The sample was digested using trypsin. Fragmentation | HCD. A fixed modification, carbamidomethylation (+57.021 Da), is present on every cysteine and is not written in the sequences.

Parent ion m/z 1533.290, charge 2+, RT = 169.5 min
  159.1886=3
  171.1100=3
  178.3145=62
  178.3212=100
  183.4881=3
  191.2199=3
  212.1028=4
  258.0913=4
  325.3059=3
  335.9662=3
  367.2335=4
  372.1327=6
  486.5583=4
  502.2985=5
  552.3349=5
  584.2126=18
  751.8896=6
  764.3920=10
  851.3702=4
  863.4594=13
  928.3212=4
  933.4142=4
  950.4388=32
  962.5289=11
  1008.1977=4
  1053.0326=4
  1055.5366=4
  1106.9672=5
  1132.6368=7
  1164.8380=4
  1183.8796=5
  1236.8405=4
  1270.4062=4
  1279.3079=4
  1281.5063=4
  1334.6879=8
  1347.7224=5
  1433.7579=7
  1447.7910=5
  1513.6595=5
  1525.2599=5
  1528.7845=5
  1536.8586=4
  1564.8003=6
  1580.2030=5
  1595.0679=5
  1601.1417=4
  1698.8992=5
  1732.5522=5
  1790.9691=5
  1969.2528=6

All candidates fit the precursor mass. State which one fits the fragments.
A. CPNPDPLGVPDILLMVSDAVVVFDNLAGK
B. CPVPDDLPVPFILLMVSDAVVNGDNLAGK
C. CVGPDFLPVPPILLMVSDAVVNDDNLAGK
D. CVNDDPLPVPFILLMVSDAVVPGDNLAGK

A. In terms of matched b and y ions, the counts are 15 for A, 2 for B, 1 for C and 2 for D.

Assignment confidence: very strong
What each peak is:
| m/z | ion |
|---|---|
| 950.4388 | b_9 |
| 584.2126 | b_5 |
| 863.4594 | y_8 |
| 962.5289 | y_9 |
| 764.3920 | y_7 |
| 1334.6879 | y_13 |
| 1132.6368 | y_11 |
| 1433.7579 | y_14 |
| 372.1327 | b_3 |
| 1564.8003 | y_15 |
| 502.2985 | y_5 |
| 1790.9691 | y_17 |
| 552.3349 | PDILL internal |
| 1347.7224 | y_26++ |
| 367.2335 | PLGV internal |
| 933.4142 | b_9-NH3 |
| 851.3702 | b_8 |
| 258.0913 | b_2 |